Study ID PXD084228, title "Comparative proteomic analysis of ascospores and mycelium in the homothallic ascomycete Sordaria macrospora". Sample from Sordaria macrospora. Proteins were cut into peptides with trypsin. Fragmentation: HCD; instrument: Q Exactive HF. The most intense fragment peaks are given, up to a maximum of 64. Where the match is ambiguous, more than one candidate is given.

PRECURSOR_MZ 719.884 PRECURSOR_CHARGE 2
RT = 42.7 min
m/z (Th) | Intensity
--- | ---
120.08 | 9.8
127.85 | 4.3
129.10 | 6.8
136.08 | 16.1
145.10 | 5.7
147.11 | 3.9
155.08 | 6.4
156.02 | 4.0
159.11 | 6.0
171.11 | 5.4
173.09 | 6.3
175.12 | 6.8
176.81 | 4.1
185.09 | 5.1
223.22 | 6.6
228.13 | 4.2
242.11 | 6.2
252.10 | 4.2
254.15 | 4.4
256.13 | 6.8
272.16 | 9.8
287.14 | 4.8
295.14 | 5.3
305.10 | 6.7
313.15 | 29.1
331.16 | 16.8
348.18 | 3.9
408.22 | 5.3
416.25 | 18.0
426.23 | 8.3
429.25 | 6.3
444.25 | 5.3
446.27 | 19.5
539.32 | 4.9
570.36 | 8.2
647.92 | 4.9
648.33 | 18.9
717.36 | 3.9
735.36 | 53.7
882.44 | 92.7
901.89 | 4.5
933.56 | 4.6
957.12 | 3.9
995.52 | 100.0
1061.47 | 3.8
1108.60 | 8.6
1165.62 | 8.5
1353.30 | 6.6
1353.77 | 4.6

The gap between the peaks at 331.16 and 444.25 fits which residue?
The distance between the peaks is 113.09, which fits the residue mass of leucine or isoleucine (L/I), 113.08.

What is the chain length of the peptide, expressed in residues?
Length: 14 residues.

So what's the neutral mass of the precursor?
With 1.00728 as the proton mass, (m/z − 1.00728) × 2 = 1437.753 Da.

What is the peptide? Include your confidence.
ATTGILFSSDVTAR
How sure: high

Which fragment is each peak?
120.08 → imm(F)
145.10 → a2
155.08 → b2-H2O
171.11 → internal GI
173.09 → b2
175.12 → y1
254.15 → internal TGI-H2O
256.13 → b3-H2O
272.16 → internal TGI
313.15 → b4-H2O
331.16 → b4
416.25 → a5
426.23 → b5-H2O
429.25 → y4-NH3
444.25 → b5
446.27 → y4
539.32 → b6-H2O
648.33 → y6
717.36 → y7-H2O
735.36 → y7
882.44 → y8
995.52 → y9
1108.60 → y10
1165.62 → y11

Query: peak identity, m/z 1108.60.
The peak at m/z 1108.60 is assigned to y10, which represents the last 10 residues (ILFSSDVTAR), charge 1+.

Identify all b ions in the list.
b2, b4 and b5.

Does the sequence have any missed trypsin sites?
None present.